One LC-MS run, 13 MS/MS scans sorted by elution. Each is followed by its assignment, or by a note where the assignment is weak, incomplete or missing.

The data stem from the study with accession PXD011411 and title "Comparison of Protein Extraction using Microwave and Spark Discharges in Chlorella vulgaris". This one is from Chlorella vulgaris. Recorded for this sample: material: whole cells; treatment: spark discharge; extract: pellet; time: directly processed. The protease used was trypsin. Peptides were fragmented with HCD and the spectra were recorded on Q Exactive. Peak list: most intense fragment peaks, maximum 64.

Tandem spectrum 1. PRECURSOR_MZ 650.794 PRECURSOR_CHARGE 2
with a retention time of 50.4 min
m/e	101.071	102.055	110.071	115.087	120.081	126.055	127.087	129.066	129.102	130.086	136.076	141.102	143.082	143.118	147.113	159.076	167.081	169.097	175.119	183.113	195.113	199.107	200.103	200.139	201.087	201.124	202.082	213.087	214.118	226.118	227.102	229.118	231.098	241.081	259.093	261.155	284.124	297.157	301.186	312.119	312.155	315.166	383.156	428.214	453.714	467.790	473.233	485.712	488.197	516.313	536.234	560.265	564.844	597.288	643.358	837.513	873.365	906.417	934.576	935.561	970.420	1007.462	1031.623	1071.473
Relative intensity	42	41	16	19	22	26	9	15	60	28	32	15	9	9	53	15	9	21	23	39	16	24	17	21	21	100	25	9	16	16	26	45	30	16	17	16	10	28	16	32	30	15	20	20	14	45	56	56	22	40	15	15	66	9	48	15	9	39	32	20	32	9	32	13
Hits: {"EVTPEM(ox)FDSTK isolated at M+1": "99%"}
Identified fragments:
y1 147.113
y5 597.288
y7 873.365
y8 970.420
y8++ 485.712
y9 1071.473
y9++ 536.234
b2 229.118
y1-H2O 129.102
y1-NH3 130.086
y8-CH4SO 906.417
y8-CH4SO++ 453.714
y9-CH4SO 1007.462
b3-H2O 312.155
a1 102.055
a2 201.124
imm F 120.081

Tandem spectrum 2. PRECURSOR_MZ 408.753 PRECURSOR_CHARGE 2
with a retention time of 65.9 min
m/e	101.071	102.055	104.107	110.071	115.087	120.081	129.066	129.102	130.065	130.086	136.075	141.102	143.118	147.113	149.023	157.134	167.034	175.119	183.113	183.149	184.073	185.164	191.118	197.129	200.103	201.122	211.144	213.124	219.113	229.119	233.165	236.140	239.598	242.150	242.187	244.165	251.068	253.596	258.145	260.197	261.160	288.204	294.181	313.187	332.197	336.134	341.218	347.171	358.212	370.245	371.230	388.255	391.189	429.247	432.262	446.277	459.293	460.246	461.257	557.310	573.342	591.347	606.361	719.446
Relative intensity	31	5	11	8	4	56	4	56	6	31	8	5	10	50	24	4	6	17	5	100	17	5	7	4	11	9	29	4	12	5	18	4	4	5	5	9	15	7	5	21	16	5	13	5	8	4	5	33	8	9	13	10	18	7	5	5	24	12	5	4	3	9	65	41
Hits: {"PLFAQLK": "99%"}
Identified fragments:
y1 147.113
y2 260.197
y3 388.255
y4 459.293
y5 606.361
y6 719.446
b2 211.144
b3 358.212
b4 429.247
b5 557.310
y1-H2O 129.102
y1-NH3 130.086
y2-H2O 242.187
y3-H2O 370.245
y3-NH3 371.230
a2 183.149
int(FA-CO) 191.118
int(AQ) 200.103
int(FA) 219.113
int(LF-CO) 233.165
int(QL) 242.150
int(LF) 261.160
int(AQL) 313.187
int(LFA) 332.197
int(FAQ) 347.171
imm Q 101.071
imm F 120.081

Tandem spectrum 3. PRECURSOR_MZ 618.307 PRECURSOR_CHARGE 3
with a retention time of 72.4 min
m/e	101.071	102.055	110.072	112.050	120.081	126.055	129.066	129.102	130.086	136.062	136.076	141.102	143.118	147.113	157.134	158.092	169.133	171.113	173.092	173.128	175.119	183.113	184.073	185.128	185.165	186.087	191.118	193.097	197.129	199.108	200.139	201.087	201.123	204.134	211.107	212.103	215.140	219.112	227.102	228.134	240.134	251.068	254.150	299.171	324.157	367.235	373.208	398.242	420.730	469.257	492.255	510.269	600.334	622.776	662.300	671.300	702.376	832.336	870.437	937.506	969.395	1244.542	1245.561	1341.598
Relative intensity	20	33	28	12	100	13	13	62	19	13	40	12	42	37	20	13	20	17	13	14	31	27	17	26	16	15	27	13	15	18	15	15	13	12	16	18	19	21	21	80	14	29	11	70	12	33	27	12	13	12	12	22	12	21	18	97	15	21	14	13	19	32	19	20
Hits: {"LNAIVPPETEYDHPEK isolated at M+1": "90%"}
Identified fragments:
y1 147.113
y3 373.208
y4 510.269
y10 1244.542
y10++ 622.776
y11 1341.598
y11++ 671.300
b2 228.134
b3 299.171
y1-H2O 129.102
y1-NH3 130.086
y4-H2O 492.255
y11-H2O++ 662.300
b2-NH3 211.107
a2 200.139
int(PPE) 324.157
int(NAIV) 398.242
imm E 102.055
imm H 110.072
imm Y 136.076

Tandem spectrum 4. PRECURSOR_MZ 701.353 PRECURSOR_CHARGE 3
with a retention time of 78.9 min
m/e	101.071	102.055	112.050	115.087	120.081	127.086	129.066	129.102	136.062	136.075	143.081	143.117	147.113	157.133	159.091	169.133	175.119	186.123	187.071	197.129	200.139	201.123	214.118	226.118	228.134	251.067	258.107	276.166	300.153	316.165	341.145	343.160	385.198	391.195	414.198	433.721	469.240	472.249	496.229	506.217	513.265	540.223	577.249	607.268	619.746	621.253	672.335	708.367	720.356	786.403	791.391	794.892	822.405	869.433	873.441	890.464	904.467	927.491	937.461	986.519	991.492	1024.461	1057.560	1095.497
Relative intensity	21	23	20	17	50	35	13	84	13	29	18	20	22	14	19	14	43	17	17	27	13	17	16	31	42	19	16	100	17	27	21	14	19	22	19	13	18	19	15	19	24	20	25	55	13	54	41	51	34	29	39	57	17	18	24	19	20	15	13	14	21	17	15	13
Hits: {"ADLNVPQDKESLAITDDTR isolated at M+1": "99%"}
Identified fragments:
y1 175.119
y2 276.166
y3 391.195
y4 506.217
y5 607.268
y6 720.356
y7 791.391
y8 904.467
y9 991.492
y14++ 794.892
b2 187.071
b3 300.153
b4 414.198
b5 513.265
int(PQD) 341.145
int(DLN) 343.160
int(PQDK) 469.240
imm Q 101.071
imm E 102.055

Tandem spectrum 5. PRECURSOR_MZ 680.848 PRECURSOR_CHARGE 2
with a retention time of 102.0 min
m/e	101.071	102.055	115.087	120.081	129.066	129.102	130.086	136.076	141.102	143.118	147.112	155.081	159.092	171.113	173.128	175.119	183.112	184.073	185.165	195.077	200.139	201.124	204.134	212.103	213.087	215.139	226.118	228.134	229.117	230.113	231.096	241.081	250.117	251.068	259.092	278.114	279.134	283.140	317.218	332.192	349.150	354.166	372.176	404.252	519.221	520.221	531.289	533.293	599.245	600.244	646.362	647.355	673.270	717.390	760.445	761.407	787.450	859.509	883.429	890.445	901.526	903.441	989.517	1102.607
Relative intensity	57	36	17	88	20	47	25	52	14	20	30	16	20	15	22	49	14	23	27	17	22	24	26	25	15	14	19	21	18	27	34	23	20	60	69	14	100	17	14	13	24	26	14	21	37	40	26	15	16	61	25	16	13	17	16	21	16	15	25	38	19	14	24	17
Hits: no peptide assigned

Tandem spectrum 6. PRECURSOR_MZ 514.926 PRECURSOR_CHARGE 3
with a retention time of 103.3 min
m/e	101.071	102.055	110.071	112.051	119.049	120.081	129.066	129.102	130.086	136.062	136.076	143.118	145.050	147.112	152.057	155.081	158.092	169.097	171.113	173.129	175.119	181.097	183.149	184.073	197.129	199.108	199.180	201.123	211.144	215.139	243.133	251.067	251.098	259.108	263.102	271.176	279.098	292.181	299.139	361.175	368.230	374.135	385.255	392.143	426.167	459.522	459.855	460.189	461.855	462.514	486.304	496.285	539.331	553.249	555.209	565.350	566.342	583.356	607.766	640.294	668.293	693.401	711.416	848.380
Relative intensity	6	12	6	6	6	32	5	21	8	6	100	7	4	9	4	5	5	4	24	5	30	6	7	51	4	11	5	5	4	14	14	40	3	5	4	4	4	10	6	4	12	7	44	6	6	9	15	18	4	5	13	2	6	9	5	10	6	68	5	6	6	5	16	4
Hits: {"IEFDYYGAPTPLR isolated at M+1": "99%"}
Identified fragments:
y1 175.119
y3 385.255
y4 486.304
y5 583.356
y5++ 292.181
y7 711.416
b2 243.133
b5 668.293
y1-NH3 158.092
y2-NH3 271.176
y3-NH3 368.230
y5-H2O 565.350
y7-H2O 693.401
a2 215.139
a5 640.294
int(GA-CO) 101.071
int(GA) 129.066
int(AP) 169.097
int(PT-CO) 171.113
int(PT-H2O) 181.097
int(PL-CO) 183.149
int(PT) 199.108
int(PL) 211.144
int(FD) 263.102
int(DY) 279.098
int(EFD-H2O) 374.135
int(EFD) 392.143
int(FDY) 426.167
int(EFDY) 555.209
imm E 102.055
imm F 120.081
imm Y 136.076

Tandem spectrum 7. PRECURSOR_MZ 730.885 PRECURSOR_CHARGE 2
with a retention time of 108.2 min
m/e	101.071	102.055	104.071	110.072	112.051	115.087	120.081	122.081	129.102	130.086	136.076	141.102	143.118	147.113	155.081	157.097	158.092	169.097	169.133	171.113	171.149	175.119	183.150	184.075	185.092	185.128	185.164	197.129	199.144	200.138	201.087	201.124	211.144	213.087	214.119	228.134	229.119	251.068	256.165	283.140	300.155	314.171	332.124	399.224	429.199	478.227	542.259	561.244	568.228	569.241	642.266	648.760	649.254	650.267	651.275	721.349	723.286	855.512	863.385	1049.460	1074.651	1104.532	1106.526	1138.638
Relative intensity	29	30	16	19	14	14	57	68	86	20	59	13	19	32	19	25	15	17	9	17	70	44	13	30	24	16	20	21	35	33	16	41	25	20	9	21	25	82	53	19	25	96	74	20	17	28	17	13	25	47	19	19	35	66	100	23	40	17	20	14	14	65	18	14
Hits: {"VVDLAEITAAKW(ox)E": "40%"}
Identified fragments:
y3 478.227
y6 721.349
b2 199.144
b3 314.171
y2-H2O 332.124
a2 171.149
imm E 102.055

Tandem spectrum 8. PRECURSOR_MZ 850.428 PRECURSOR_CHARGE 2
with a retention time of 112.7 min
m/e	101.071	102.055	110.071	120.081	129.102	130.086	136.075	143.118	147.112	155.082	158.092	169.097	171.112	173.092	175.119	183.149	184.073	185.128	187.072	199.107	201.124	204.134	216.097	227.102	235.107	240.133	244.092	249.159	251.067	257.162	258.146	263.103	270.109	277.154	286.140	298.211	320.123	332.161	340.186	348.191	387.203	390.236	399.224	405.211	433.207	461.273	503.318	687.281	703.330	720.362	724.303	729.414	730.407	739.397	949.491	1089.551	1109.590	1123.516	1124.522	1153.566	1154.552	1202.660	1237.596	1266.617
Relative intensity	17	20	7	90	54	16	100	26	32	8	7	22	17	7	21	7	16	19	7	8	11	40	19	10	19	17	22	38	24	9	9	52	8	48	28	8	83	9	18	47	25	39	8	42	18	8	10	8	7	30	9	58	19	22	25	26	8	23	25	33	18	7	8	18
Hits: {"FDGILGM(ox)GYPEISVGK isolated at M+1": "99%"}
Identified fragments:
y1 147.112
y2 204.134
y4 390.236
y5 503.318
y7 729.414
y9 949.491
y11 1153.566
b2 263.103
b3 320.123
b4 433.207
y1-H2O 129.102
y1-NH3 130.086
y11-CH4SO 1089.551
a2 235.107
a4 405.211
int(GI-CO) 143.118
int(GI) 171.112
int(PE-CO) 199.107
int(IS) 201.124
int(PE) 227.102
int(DGI) 286.140
int(PEI) 340.186
int(DGIL) 399.224
imm E 102.055
imm F 120.081
imm Y 136.075

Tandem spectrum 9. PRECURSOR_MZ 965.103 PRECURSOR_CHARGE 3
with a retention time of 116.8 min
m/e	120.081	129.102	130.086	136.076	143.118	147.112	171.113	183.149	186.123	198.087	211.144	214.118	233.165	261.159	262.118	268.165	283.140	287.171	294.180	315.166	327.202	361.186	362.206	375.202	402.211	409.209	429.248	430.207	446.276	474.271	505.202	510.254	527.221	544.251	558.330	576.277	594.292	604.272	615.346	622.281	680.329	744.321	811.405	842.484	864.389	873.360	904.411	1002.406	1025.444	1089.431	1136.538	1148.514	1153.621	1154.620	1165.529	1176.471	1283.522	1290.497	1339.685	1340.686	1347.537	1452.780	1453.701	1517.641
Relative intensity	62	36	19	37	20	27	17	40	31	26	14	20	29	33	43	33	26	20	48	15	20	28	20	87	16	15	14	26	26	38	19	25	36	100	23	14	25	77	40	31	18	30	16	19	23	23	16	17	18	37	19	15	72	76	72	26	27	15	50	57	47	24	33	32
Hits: {"GTGVSGYPGGAFNPLGLGNSSEESM(ox)TDFK isolated at M+1": "98%"}
Identified fragments:
y1 147.112
y2 294.180
y3 409.209
y4 510.254
y6 744.321
y7 873.360
y8 1002.406
y9 1089.431
y10 1176.471
y12 1347.537
y14 1517.641
y16++ 864.389
b4 315.166
b7 622.281
b11 904.411
b13 1165.529
y1-H2O 129.102
y1-NH3 130.086
y9-CH4SO 1025.444
b3-H2O 198.087
b7-H2O 604.272
a4 287.171
int(PLG) 268.165
int(PGGA) 283.140
int(AFNP) 430.207
int(PGGAFN) 544.251
imm F 120.081
imm Y 136.076

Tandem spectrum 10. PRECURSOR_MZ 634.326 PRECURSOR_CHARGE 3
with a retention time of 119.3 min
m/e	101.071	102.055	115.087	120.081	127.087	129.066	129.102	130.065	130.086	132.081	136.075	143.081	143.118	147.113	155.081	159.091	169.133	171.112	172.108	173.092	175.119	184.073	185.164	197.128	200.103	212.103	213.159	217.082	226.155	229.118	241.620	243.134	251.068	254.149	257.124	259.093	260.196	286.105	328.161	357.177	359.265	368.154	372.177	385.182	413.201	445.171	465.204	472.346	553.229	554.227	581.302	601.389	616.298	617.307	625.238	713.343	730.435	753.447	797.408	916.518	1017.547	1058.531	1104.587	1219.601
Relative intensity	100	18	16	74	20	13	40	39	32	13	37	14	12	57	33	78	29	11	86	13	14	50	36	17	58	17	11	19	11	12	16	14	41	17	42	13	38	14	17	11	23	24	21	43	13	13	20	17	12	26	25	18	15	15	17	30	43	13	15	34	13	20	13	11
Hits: {"(cam)-AAGAGPVTDSTWEELVLK": "90%"}
Identified fragments:
y1 147.113
y2 260.196
y3 359.265
y4 472.346
y5 601.389
y6 730.435
y7 916.518
y8 1017.547
y9 1104.587
y10 1219.601
b1 129.066
b2 200.103
b3 257.124
b4 328.161
b5 385.182
b7 581.302
y1-H2O 129.102
y1-NH3 130.086
a1 101.071
a2 172.108
int(GP-CO) 127.087
int(GP) 155.081
int(PV-CO) 169.133
int(LV-CO) 185.164
int(PV) 197.128
int(LV) 213.159
int(TD) 217.082
int(EL) 243.134
int(GPV) 254.149
int(EE) 259.093
int(EEL) 372.177
int(PVTD) 413.201
int(WEE) 445.171
imm E 102.055
imm W 159.091

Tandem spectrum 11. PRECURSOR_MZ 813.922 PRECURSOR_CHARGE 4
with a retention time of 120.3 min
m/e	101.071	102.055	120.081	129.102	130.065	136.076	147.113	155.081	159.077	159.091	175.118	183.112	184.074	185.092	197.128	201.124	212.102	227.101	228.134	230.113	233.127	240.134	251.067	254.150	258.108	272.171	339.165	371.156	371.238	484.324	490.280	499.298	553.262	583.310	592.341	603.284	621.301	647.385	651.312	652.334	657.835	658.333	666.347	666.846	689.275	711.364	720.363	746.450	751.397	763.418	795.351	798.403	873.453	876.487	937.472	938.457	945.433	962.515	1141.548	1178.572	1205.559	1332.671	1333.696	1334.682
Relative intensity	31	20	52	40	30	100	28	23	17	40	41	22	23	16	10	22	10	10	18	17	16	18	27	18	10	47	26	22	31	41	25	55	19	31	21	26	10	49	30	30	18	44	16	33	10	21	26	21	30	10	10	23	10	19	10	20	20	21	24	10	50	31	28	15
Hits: {"GPQPVIVEAPTVVTAGTEVTVPYM(ox)SPDPVQR isolated at M+2": "60%"}
Identified fragments:
y1 175.118
y4 499.298
y7 798.403
y8 945.433
y10 1205.559
y10++ 603.284
b2 155.081
b6 592.341
int(TAG-H2O) 212.102
int(TAG) 230.113
imm Q 101.071
imm E 102.055
imm Y 136.076

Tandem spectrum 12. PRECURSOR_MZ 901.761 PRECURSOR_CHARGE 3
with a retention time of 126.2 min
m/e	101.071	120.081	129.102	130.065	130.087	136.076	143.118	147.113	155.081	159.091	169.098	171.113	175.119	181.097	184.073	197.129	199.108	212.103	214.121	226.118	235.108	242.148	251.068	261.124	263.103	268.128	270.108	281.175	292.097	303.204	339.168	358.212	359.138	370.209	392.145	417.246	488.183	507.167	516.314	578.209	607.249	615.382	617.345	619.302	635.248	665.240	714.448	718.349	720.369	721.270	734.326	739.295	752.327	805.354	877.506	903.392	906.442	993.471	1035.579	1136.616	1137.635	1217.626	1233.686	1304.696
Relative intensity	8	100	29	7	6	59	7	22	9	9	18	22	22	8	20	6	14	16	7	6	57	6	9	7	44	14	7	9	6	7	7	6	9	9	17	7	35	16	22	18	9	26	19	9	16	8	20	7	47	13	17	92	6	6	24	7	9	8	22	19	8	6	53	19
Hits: {"DFEDASPNM(ox)EFVAPTSAYVVVNGVK isolated at M+1": "95%"}
Identified fragments:
y1 147.113
y3 303.204
y4 417.246
y5 516.314
y6 615.382
y7 714.448
y8 877.506
y10 1035.579
y12 1233.686
y12++ 617.345
b2 263.103
b3 392.145
b4 507.167
b5 578.209
b6 665.240
y1-H2O 129.102
y1-NH3 130.087
a2 235.108
int(VA-CO) 143.118
int(AP) 169.098
int(VA) 171.113
int(PT-H2O) 181.097
int(PT) 199.108
int(PN) 212.103
int(VN) 214.121
int(PNM(ox)) 359.138
int(VVNG) 370.209
int(PNM(ox)E) 488.183
int(PNM(ox)EF) 635.248
imm F 120.081
imm Y 136.076

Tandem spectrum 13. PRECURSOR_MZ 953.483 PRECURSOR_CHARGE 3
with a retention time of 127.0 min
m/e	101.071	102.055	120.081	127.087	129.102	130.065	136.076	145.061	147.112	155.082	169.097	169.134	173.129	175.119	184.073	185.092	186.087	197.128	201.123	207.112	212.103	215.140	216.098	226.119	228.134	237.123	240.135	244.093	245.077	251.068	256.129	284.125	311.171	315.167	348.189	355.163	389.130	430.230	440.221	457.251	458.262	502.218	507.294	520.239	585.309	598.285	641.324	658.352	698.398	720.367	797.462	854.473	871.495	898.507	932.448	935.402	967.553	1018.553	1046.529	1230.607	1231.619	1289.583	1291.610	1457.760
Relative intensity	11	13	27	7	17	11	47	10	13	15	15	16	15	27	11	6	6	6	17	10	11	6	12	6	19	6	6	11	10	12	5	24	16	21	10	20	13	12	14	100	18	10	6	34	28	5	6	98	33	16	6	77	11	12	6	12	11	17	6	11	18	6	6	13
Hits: {"QSITIQNM(ox)LDEIGSEDVIPVPNVNSK isolated at M+2": "90%"}
Identified fragments:
y1 147.112
y3 348.189
y6 658.352
y8 854.473
y9 967.553
b2 216.098
b4 430.230
b8 932.448
y1-H2O 129.102
y6-NH3 641.324
b3-H2O 311.171
a1 101.071
int(GSED) 389.130
int(PVPNV) 507.294
imm E 102.055